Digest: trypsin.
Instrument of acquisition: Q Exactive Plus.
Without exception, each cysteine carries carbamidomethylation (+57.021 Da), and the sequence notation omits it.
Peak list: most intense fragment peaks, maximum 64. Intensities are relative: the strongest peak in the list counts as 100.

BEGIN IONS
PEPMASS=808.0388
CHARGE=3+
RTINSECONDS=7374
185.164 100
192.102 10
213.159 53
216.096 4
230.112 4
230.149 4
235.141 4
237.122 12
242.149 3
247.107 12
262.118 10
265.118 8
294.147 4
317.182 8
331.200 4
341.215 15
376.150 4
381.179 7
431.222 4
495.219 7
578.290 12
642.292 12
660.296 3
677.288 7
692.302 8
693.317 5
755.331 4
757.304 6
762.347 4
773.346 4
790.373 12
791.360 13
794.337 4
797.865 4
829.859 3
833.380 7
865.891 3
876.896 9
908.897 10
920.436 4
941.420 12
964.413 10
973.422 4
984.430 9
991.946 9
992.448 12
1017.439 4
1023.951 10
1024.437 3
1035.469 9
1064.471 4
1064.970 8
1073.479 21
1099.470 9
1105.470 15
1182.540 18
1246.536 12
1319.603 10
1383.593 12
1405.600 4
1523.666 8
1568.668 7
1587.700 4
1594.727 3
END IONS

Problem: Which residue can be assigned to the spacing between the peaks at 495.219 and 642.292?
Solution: Delta = 147.073; match: phenylalanine (F) (residue mass 147.068).

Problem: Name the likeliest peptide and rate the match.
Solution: IVYTESAAGFHFDNLDFNSM[Oxidation]K
Probability: 0.99

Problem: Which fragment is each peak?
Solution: 185.164: a2, 213.159: b2, 1073.479: y19-CH4SO^2, 1182.540: y10-CH4SO, 1105.470: y19^2, 237.122: int YT-CO, 247.107: int YT-H2O, 1246.536: y10, 642.292: y5, 1383.593: y11, 578.290: y5-CH4SO, 992.448: y18-CH4SO^2 iso1, 941.420: y17-CH4SO^2, 908.897: y16^2, 1319.603: y11-CH4SO, 262.118: int FN, 1023.951: y18^2, 964.413: y17-H2O^2, 984.430: y8, 1035.469: y9-CH4SO, 876.896: y16-CH4SO^2, 991.946: y18-CH4SO^2, 1099.470: y9, 1064.970: b19^2, 265.118: int YT, 692.302: y11^2, 317.182: y3-CH4SO, 381.179: y3, 495.219: y4, 757.304: y6, 693.317: y6-CH4SO, 431.222: y4-CH4SO, 973.422: y17^2, 230.149: y2-CH4SO, 794.337: y13^2, 1587.700: y13, 762.347: y13-CH4SO^2, 294.147: y2, 797.865: y14-CH4SO^2, 230.112: int SAA, 1594.727: y14-CH4SO, 829.859: y14^2

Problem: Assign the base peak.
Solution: Ion: a2. m/z: 185.164. Corresponds to the first 2 residues (IV), charge 1+, minus CO.

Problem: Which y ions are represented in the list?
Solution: y2, y3, y4, y5, y6, y8, y9, y10, y11, y13, y14, y16, y17, y18 and y19.

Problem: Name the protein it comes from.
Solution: Protein mono-ADP-ribosyltransferase PARP12 (Parp12, Q8BZ20), residues 340 to 360.